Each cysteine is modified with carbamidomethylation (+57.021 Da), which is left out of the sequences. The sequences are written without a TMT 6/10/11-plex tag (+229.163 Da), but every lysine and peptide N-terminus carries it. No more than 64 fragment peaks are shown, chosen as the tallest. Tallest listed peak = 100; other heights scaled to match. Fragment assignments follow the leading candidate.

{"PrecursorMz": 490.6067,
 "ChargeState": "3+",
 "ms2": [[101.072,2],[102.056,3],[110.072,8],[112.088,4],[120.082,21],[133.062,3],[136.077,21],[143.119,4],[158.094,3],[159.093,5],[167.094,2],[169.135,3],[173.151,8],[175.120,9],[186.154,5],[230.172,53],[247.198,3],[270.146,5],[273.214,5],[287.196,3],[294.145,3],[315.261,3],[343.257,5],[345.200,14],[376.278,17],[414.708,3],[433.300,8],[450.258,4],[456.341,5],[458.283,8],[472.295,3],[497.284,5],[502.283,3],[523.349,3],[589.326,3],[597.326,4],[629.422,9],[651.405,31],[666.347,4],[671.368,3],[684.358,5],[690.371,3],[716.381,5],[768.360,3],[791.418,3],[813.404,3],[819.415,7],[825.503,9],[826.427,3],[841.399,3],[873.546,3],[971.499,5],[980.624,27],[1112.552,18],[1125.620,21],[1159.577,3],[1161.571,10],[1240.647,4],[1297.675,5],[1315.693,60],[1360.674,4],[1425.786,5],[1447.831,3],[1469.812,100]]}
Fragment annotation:
376.278: y1 +K
433.300: y2 +G
629.422: y4 +PV
1125.620: y8
345.200: b1 +D
458.283: b2 +L
589.326: b3 +M
690.371: b4 +T
841.399: b5 +E[Cation:Na]
813.404: a5
1469.812: precursor
230.172: tag ion
Rank 1: DLMTEPVGK with a sodium ion in place of a proton (+21.982 Da) (unlocalised)
ID confidence: 40%
Other contenders: other (60%)

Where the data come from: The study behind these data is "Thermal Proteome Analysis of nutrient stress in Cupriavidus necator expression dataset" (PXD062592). Material from Cupriavidus necator H16 was analysed. Digest: trypsin. Measured on Q Exactive. Where isotope peaks gave a fragment's charge, it was converted to its singly charged m/z.